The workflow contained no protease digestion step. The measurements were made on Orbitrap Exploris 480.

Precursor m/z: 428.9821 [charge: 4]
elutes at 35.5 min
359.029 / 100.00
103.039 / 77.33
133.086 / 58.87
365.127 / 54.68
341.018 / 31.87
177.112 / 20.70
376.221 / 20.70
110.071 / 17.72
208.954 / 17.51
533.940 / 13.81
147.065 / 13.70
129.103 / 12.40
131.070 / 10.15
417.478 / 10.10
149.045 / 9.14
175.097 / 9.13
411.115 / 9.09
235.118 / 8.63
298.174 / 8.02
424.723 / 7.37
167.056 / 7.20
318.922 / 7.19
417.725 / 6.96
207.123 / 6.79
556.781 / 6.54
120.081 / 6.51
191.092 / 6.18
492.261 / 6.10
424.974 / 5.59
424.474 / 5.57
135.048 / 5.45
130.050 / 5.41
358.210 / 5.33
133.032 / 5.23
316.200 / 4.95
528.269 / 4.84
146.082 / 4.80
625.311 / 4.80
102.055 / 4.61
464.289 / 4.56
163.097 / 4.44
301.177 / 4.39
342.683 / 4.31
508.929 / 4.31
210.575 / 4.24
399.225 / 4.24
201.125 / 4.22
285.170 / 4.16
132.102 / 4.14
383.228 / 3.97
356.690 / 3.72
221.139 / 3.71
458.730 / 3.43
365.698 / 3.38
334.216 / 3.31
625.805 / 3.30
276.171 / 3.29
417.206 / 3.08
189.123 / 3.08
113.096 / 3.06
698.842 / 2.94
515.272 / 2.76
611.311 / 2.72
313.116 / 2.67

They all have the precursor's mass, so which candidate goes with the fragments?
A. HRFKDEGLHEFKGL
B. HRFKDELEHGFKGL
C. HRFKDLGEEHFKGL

HRFKDLGEEHFKGL (C). b and y ion matches: 12 for A, 11 for B and 16 for C.

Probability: 90%
Fragment annotation: 110.071 imm(H), 424.723 parent-NH3⁴⁺, 318.922 y11⁴⁺, 556.781 b9²⁺, 120.081 imm(F), 492.261 b8²⁺, 424.974 parent-NH3⁴⁺ 13C, 424.474 parent-H2O⁴⁺, 625.311 b10²⁺, 102.055 imm(E), 464.289 y4, 301.177 y5²⁺, 342.683 b5²⁺, 508.929 b12³⁺, 399.225 b6²⁺, 285.170 b4²⁺, 132.102 y1, 356.690 y6-H2O²⁺, 458.730 y8²⁺, 365.698 y6²⁺, 417.206 b10³⁺, 189.123 y2, 698.842 b11²⁺, 515.272 y9²⁺